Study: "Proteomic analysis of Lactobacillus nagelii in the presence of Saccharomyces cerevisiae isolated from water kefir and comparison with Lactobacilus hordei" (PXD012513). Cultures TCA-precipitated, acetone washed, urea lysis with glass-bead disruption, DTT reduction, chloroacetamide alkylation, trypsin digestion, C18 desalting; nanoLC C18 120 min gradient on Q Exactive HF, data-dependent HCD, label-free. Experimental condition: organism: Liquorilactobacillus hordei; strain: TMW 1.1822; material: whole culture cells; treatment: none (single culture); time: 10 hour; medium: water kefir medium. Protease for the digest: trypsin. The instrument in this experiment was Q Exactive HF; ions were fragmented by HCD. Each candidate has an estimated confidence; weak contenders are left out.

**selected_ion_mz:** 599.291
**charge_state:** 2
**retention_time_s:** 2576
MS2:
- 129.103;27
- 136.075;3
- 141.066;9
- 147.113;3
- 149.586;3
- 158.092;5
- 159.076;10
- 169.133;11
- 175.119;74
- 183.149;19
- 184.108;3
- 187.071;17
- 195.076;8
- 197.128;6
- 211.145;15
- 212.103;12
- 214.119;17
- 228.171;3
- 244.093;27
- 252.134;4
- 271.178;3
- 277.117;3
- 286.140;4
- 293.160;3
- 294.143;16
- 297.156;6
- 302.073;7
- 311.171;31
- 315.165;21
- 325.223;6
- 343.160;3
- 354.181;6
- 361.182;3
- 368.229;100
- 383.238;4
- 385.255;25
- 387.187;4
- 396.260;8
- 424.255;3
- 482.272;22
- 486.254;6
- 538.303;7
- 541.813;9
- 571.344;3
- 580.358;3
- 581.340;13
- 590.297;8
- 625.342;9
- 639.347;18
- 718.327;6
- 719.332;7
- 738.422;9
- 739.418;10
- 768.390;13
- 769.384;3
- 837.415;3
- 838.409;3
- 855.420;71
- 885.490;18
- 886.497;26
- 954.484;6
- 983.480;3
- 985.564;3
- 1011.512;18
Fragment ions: 175.119 y1, 855.420 y7, 311.171 y5-H2O^2, 244.093 b3, 315.165 a4, 639.347 y5, 1011.512 y9, 187.071 b2, 768.390 y6, 159.076 a2, 538.303 y4, 954.484 y8, 158.092 y1-NH3, 286.140 internal-EGV, 343.160 b4, 136.075 immonium Y, 837.415 y7-H2O
Putative IDs: {"GEGVSETYTVR": 0.99}
Mods: none
Theoretical neutral mass: 1196.5673 Da
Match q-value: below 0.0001
Neutral mass: 1196.567 Da